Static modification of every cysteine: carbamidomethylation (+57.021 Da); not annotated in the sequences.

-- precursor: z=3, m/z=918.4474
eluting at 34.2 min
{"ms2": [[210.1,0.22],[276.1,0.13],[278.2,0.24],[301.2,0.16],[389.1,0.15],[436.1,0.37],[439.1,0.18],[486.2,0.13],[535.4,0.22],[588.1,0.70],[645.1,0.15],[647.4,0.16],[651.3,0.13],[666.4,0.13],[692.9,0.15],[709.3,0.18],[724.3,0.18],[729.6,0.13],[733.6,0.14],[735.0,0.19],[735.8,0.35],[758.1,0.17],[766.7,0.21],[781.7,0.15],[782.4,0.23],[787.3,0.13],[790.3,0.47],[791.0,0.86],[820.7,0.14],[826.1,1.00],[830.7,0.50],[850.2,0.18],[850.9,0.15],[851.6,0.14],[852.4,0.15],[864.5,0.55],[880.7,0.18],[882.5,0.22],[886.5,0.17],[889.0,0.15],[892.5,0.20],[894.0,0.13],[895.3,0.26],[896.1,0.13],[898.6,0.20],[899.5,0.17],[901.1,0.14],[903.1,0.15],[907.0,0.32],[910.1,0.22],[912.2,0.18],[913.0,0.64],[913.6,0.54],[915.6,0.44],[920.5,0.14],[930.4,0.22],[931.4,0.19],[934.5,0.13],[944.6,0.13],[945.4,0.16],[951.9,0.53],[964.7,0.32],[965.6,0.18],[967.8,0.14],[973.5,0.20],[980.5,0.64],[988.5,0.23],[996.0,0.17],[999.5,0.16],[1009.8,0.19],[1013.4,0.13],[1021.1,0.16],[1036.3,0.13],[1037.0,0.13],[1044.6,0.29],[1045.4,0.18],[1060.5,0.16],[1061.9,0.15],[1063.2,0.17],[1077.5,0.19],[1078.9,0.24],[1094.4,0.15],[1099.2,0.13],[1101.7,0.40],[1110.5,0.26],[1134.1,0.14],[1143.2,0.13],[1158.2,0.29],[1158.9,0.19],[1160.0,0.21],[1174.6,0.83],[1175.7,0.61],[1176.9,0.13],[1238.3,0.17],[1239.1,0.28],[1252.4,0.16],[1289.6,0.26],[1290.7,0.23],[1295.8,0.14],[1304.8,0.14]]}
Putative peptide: YN[Deamidated]CLNWLEKNKDPLNDTVVSAMK
Conf.: 98%
Modifications: deamidation on N2
Molecular formula: C120H189N31O39S2
Precursor mass error: +0.1 ppm
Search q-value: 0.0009
Protein: Myosin-4 (unc-54, P02566)
Position in protein: 588-610
Species: Caenorhabditis elegans
Neutral mass: 2752.320 Da
Order not fixed by the main ion series: L7-E8, N10-K11, P13-L14, N15-V18, S20-A21, M22-K23
Explained peaks:
- y2, 278.2
- y4, 436.1
- y5, 535.4
- y9, 964.7
- y11, 1174.6
- y11^2, 588.1
- y12, 1289.6
- y14^2, 766.7
- y15^2, 830.7
- y17^2, 951.9
- y18^2, 1044.6
- y19^2, 1101.7
- y20^2, 1158.2
- y21^2, 1238.3
- y22^3, 864.5
- b3, 439.1
- b5, 666.4
- b6, 852.4
- b8, 1094.4
- b12^2, 790.3
- y21^3 or b21^3, 826.1
- y16^2 or b14^2, 895.3
- b17^2 or y10-NH3, 1060.5
- y10 or b8-NH3, 1077.5
- y9 M+1, 965.6
- y11 M+1, 1175.7
- y12 M+1, 1290.7

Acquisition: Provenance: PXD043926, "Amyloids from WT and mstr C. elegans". The analysed material came from Caenorhabditis elegans. The study profiles the amyloid proteome of Caenorhabditis elegans, comparing wild-type (N2) worms with an mstr strain. Amyloids were enriched from young adult worms and analysed by bottom-up proteomics. The sample: strain: N2; genotype: wild type; material: whole worms; time: young adult; extract: amyloid enrichment (water-recovered, NaCl-precipitated insoluble fraction). The enzyme used for digestion was trypsin. MS/MS on Orbitrap Fusion Lumos, fragmentation by HCD. Expect fragment mass errors of up to 0.5 m/z.